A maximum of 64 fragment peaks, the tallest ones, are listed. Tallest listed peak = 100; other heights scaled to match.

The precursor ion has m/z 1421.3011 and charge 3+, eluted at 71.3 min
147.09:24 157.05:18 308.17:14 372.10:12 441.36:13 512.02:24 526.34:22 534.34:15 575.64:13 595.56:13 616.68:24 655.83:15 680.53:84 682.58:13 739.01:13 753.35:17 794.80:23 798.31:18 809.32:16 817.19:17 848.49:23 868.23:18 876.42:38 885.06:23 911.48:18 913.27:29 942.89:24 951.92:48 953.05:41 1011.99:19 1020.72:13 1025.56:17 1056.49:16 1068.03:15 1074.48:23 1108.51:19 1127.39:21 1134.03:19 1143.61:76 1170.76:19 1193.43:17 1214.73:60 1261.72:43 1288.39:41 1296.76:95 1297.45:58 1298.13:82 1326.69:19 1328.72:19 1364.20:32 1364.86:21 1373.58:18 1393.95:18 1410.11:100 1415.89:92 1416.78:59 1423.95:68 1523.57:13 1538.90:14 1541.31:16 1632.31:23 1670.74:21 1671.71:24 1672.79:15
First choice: [+42.0106]-MDTSENRPENEVPEPPLPVADQVSNDERPEGGAEEEEK
Probability: 90%
Modifications: acetylation on the N-terminus; Precursor error: -1.5 ppm; Share of listed intensity explained: 30%; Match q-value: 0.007; Protein match: Apoptotic chromatin condensation inducer in the nucleus (Acin1, Q9JIX8); Organism: Mus musculus; Neutral mass: 4260.881 Da; Residues whose order the peaks leave open: M1-R7, P8-V12, P13-E14, P15-D21, Q22-D26, E27-R28, P29-E30, G31-E34
Annotation: 147.09 is y(1); 372.10 is b(3)-H2O; 534.34 is y(4); 680.53 is y(12)++; 848.49 is y(8); 876.42 is b(7); 951.92 is y(17)++; 1056.49 is y(10)-H2O; 1074.48 is y(10); 1134.03 is y(21)-H2O++; 1296.76 is y(24)++; 1328.72 is b(24)-H2O++ or b(11)-NH3; 1410.11 is y(26)++; 1523.57 is b(13)-H2O or y(28)++; 1670.74 is b(14); 1671.71 is b(14) M+1

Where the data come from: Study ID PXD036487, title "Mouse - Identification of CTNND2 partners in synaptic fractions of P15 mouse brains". Organism: Mus musculus. Experimental condition: strain: Swiss; material: brain synaptic membrane fraction; time: postnatal day 15. Protease for the digest: trypsin. For these measurements the instrument was Orbitrap Fusion and fragmentation was done by HCD. MS2 resolution: low (0.5 m/z tolerance).